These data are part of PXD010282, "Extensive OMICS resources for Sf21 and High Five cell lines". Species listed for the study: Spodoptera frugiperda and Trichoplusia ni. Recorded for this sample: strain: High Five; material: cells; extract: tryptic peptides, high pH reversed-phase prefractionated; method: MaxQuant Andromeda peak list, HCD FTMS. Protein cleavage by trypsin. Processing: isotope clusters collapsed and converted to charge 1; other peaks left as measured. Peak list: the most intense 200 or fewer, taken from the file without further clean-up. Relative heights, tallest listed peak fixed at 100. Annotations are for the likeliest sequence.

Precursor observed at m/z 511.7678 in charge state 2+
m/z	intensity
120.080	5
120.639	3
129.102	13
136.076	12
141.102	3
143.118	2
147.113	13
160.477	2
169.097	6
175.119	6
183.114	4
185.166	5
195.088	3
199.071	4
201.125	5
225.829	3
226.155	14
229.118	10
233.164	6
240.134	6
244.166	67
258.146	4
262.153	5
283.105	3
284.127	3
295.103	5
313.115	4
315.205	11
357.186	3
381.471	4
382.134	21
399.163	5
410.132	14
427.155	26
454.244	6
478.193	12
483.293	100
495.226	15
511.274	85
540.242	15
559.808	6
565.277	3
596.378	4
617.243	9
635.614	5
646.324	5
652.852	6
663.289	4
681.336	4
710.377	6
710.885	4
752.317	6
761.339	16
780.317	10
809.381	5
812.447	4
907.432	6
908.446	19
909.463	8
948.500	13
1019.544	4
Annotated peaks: y5 483.293 | y2 244.166 | b4 427.155 | b5 540.242 | b4-NH3 410.132 | y2-H2O 226.155 | y1 147.113 | y1-H2O 129.102 | y3 315.205 | int. PA 169.097 | int. PAA 240.134 | a4 399.163 | b3-H2O 295.103 | b2 199.071 | y6 596.378 | b3 313.115 | int. PA-CO 141.102
Sequence: [Gln->pyro-Glu]-QSNNIPAAPK (0.99)
Modifications: cyclisation to pyroglutamate on the N-terminus
Molecular formula: C44H71N13O15
Theoretical neutral mass: 1021.5193 Da
Error: +1.7 ppm
Share of listed intensity explained: 46%
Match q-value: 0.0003
From protein: Nuclear pore complex protein Nup153 (LOC113506133, A0A7E5WVF1)
Position in protein: 663-672
Taxon: Trichoplusia ni
Neutral mass: 1021.521 Da
Residues the ladder does not order: Q1-S2, P6-A7